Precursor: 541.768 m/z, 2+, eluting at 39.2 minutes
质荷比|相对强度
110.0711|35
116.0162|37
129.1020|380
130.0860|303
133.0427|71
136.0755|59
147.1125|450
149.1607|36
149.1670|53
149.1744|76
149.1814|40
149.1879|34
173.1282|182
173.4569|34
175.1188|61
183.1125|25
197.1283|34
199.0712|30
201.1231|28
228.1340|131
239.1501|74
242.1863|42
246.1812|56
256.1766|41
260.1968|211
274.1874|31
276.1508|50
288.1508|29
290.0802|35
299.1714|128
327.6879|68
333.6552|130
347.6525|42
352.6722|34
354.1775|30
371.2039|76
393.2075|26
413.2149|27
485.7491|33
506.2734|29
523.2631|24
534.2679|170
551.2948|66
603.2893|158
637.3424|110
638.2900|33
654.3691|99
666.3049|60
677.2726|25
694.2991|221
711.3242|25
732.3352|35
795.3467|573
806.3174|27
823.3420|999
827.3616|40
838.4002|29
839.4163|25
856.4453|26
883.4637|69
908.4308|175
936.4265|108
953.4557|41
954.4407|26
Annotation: {"y1 +K": 147.11, "y2 +I": 260.20, "y6": 827.36, "b2 +VR": 256.18, "b3 +D": 371.20, "b4 +Y": 534.27, "b5 +C[+57.0215]": 694.30, "b5++": 347.65, "b6 +E": 823.34, "b7 +I": 936.43, "y1-H2O": 129.10, "y1-NH3": 130.09, "y2-H2O": 242.19, "b2-NH3": 239.15, "b3-NH3": 354.18, "b5-NH3": 677.27, "b6-NH3": 806.32, "a4": 506.27, "a5": 666.30, "a6": 795.35, "a7": 908.43, "internal C[+57.0215]E": 290.08, "immonium C(cam)": 133.04, "immonium Y": 136.08}
Ranked matches:
  VRDYC[+57.0215]EIK (near certain)
Theoretical neutral mass: 1081.5226 Da | Explained intensity: 66% | Bond coverage: 6 of 7 | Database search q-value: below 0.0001 | From protein: Holliday junction branch migration complex subunit RuvB (ruvB, Q8RE97) | Location: 227-234 | Taxon: Fusobacterium nucleatum | Neutral mass: 1081.521 Da | Residues the ladder does not order: V1-R2

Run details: In terms of species, the sample is from Fusobacterium nucleatum subsp. nucleatum ATCC 23726. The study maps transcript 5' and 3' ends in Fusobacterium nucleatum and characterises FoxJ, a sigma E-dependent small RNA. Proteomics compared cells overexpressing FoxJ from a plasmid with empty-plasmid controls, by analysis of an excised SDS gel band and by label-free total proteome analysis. Recorded for this sample: strain: ATCC 23726; material: cells; genome: NZ_CP028109.1. Proteins were subjected to digestion with trypsin. Instrument used: Orbitrap Fusion. Fragmentation used: HCD.